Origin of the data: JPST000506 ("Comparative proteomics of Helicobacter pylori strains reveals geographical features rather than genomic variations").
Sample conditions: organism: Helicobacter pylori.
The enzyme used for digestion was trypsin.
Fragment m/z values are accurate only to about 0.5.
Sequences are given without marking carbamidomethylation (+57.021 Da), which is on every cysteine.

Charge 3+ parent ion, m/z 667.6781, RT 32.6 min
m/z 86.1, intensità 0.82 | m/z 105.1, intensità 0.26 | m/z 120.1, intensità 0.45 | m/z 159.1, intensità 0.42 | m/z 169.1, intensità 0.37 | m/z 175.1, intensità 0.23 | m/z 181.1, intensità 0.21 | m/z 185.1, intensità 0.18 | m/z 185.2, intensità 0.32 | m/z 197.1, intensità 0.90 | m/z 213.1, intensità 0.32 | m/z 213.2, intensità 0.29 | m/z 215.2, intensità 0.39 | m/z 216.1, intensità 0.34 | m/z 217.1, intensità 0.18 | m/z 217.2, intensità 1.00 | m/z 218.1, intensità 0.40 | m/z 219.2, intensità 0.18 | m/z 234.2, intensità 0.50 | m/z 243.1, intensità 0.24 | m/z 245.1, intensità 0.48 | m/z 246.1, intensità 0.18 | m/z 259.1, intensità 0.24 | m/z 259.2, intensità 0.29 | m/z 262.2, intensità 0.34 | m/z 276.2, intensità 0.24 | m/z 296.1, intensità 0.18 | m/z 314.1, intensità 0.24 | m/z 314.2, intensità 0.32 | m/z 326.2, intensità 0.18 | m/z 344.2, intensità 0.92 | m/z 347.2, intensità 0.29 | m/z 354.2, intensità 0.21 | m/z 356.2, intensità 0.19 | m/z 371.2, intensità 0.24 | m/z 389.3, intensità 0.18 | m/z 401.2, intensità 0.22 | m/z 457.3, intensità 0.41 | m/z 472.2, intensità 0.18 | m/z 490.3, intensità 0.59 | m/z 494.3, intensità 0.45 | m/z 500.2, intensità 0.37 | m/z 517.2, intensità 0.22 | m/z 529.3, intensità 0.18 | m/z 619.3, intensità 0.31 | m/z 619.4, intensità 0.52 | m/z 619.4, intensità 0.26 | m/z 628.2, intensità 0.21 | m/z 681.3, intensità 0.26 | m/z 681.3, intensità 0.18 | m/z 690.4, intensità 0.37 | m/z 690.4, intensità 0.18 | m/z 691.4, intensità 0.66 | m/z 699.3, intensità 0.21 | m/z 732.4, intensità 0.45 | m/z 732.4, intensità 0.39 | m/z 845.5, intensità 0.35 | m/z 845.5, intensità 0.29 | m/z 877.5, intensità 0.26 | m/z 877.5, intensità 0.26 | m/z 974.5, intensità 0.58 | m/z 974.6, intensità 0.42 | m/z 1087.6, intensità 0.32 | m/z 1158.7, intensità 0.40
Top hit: SQPDTGEQALEILETITR 0.99
Formula: C84H141N23O33; Precursor error: +3.1 ppm; Bonds covered: 11 of 17; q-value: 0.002; From protein: Protein RecA (recA, P42445); Position in protein: 118-135; Species: Helicobacter pylori; Specificity: one end was not made by the enzyme
Interpreted peaks: imm L/I (86.1), y1 (175.1), y2-NH3 (259.2), y2 (276.2), b3-NH3 (296.1), y3-H2O (371.2), y3 (389.3), y4-H2O (472.2), y4 (490.3), b5 (529.3), y5 (619.4), y6 (732.4), y7 (845.5), y8 (974.5), y9 (1087.6), y10 (1158.7)